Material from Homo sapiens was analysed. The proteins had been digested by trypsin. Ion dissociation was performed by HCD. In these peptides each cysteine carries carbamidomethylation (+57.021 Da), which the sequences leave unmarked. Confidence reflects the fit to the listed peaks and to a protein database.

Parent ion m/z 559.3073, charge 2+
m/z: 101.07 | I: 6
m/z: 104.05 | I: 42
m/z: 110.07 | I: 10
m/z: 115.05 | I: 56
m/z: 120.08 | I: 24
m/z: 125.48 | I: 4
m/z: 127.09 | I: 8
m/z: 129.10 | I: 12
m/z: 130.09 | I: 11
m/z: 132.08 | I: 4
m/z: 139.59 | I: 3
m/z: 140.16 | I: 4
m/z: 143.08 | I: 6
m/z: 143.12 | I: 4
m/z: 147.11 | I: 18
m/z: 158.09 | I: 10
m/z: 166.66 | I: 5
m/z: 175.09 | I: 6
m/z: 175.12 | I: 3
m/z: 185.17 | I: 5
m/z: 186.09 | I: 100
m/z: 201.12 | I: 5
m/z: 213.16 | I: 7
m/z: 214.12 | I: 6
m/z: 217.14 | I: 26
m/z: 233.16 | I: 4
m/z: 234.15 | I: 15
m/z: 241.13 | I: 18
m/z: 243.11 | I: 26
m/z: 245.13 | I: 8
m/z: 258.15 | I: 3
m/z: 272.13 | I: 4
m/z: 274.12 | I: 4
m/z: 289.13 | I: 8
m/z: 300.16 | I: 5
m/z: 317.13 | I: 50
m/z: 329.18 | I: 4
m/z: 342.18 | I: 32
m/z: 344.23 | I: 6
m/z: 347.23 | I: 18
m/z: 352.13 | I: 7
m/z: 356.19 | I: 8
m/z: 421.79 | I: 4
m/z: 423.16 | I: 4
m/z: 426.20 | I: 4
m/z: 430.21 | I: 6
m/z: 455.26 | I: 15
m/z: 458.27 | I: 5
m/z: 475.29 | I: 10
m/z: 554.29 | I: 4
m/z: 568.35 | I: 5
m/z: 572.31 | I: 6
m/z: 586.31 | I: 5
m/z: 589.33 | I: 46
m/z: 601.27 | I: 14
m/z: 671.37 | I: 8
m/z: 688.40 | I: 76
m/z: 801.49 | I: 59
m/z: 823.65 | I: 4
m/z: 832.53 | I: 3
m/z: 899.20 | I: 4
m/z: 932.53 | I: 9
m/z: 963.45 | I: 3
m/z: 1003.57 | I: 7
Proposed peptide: (+43.01)-AAMIVNQLSK
Posterior probability: 0.99
Alternatives: none
Modified residues: carbamylation on the N-terminus | Theoretical neutral mass: 1116.5961 Da | Intensity explained: 80% | Backbone bonds with an ion: 9 of 9 | Source protein: Junction plakoglobin (JUP, P14923) | Position in protein: 162-171
Identified fragments: 186.09 b2, 688.40 y6, 801.49 y7, 115.05 b1, 317.13 b3, 589.33 y5, 104.05 imm M, 342.18 VNQ internal, 217.14 MI-CO internal, 243.11 NQ internal, 347.23 y3, 147.11 y1, 234.15 y2, 455.26 IVNQ internal, 129.10 y1-H2O, 130.09 y1-NH3, 158.09 a2, 475.29 y4, 932.53 y8, 289.13 a3, 356.19 NQL internal, 671.37 y6-NH3, 245.13 MI internal, 1003.57 y9, 213.16 IV internal, 572.31 y5-NH3, 430.21 b4, 214.12 VN internal, 101.07 imm Q, 185.17 IV-CO internal, 201.12 LS internal, 458.27 y4-NH3, 329.18 QLS internal